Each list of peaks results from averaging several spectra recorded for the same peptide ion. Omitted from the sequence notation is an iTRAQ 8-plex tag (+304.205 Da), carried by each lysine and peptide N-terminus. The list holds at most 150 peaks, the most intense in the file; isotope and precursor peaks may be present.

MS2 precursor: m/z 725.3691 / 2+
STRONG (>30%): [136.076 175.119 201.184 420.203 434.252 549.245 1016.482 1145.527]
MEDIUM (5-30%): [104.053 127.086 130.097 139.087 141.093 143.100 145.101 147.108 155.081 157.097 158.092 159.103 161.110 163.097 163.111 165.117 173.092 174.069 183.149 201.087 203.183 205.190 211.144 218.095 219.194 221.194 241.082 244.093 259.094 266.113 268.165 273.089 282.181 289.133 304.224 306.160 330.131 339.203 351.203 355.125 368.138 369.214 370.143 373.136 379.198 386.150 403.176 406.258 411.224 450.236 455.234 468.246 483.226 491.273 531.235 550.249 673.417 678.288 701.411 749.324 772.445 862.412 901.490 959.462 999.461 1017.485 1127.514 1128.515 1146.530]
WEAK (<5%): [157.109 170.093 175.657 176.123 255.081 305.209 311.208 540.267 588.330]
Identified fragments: Imm-M at 104.053, internal GP-28 at 127.086, internal GP at 155.081, y1-18 at 157.109, y1-17 at 158.092, internal AE-28 at 173.092, y1 at 175.119, y1 isotope at 176.123, internal PL-28 at 183.149, internal AE at 201.087, internal PL at 211.144, internal EE-18 at 241.082, internal EN at 244.093, internal EE at 259.094, internal GPL at 268.165, internal PLA at 282.181, y2-17 at 289.133, intact tag at 305.209, y2 at 306.160, internal AEE at 330.131, internal GPLA at 339.203, internal EEN-18 at 355.125, internal EEN at 373.136, y3-17 at 403.176, a1 at 406.258, internal PLAE at 411.224, y3 at 420.203, b1 at 434.252, b2 at 491.273, y4-18 at 531.235, internal PLAEE at 540.267, y4 at 549.245, y4 isotope at 550.249, b3 at 588.330, a4 at 673.417, y5 at 678.288, b4 at 701.411, y6 at 749.324, b5 at 772.445, y7 at 862.412, b6 at 901.490, y8 at 959.462, y9-17 at 999.461, y9 at 1016.482, y9 isotope at 1017.485
Best candidate: EGPLAEENMR
How sure: 99%
Alternatives: n/a
Modified residues: only the fixed ones; Molecular formula: C53[13C]7H100N17[15N]O21S; From protein: Elongation factor 2 (LOS1, Q9ASR1); Protein positions: 674-683; Organism: Arabidopsis thaliana

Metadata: Sample species: Arabidopsis thaliana. Fragmentation by HCD.